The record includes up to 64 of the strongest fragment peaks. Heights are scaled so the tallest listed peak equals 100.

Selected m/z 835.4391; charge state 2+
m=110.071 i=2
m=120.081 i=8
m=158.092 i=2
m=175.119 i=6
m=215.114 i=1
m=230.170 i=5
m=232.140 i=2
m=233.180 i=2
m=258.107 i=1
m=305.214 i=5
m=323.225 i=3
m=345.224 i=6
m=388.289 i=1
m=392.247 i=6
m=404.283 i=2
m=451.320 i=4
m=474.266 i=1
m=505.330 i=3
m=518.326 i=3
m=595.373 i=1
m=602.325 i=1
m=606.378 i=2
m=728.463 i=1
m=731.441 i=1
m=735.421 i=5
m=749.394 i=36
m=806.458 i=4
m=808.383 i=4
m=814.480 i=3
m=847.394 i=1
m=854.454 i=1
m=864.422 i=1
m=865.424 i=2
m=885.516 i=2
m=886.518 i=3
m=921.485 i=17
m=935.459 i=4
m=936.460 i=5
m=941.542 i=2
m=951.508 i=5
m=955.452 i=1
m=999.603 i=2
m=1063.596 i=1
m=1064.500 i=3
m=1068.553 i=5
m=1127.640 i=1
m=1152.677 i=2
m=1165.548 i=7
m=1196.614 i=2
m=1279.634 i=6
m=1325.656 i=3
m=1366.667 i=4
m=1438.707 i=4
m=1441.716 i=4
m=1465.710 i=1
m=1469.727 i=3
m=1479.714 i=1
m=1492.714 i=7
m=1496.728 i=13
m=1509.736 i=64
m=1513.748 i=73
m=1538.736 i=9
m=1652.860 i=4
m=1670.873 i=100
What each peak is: y1+ at 175.12, y2+ at 232.14, y3+ at 345.22, y4+ at 474.27, y5+ at 602.33, y6+ at 749.39, y7+ at 864.42, y8+ at 935.46, y9+ at 1064.50, y10+ at 1165.55, b1+ at 392.25, b2+ at 505.33, b3+ at 606.38, b4+ at 735.42, b5+ at 806.46, b6+ at 921.49, b7+ at 1068.55, b8+ at 1196.61, b9+ at 1325.66, y1-NH3+ at 158.09, y2-NH3+ at 215.11, y7-NH3+ at 847.39, immonium F at 120.08, tag ion at 305.21
Leading candidate: (tmtpro)-SLTEADFQELGR
Probability correct: 99%
Modified residues: a TMTpro tag on the N-terminus
Formula: C66[13C]7H117N17[15N]2O25
Bond coverage: 11 of 11
From protein: Vacuolar protein sorting 4 homolog B (Vps4b, A0ABK0L781)
Location: 337-348
Taxon: Rattus norvegicus
Specificity: one end was not made by the enzyme
Stretches of unproven order: none

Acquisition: The specimen is from Rattus norvegicus. The sample: material: hippocampus; time: young adult (8 weeks old at start); tmt mix: ethanol gavage and water gavage rats; fraction: 16. Enzyme used for proteolysis: trypsin. The instrument was Q Exactive HF.